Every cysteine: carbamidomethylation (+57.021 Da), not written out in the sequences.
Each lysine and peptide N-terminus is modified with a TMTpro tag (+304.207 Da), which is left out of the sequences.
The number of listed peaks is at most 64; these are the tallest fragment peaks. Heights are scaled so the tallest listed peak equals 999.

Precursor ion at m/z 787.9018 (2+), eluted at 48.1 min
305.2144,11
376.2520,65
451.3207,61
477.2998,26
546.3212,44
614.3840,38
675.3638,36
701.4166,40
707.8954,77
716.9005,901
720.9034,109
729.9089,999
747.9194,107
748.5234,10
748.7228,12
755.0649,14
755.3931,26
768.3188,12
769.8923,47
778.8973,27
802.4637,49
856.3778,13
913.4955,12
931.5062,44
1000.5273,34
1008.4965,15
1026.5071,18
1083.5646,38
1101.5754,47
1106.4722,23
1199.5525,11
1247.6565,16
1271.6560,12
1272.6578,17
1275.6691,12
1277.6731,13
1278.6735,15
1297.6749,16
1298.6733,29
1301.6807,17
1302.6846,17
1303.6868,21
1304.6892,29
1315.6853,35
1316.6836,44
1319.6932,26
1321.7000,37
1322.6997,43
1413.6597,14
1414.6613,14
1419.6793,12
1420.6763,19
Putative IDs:
#1 ATS[Phospho]ETSYK 99%
Theoretical neutral mass: 1573.7886 Da
Precursor error: +0.3 ppm
Share of listed intensity explained: 18%
Source protein: Cell cycle associated protein, putative (PF3D7_1220300, Q8I5L0)
Protein positions: 346-353
Taxon: Plasmodium falciparum
Matched peaks: b(1) at 376.2520; y(1) at 451.3207; y(4) at 802.4637; y(7)-H3PO4 at 1101.5754; b(3)-H3PO4 at 546.3212; y(5) at 931.5062; y(3) at 701.4166; y(2) at 614.3840; b(4)-H3PO4 at 675.3638; y(6)-H3PO4 at 1000.5273; parent-H2O++ at 778.8973; b(2) at 477.2998; b(7)-H2O at 1106.4722; b(7)-H3PO4 at 1026.5071; b(5)-H2O at 856.3778; y(5)-H2O at 913.4955; cleaved tag at 305.2144; y(7) at 1199.5525

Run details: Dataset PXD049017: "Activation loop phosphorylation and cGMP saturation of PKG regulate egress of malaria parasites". Species of origin: Plasmodium falciparum 3D7. Cleavage enzyme: trypsin. Mass spectrometer: Orbitrap Eclipse. Fragmentation method: CID.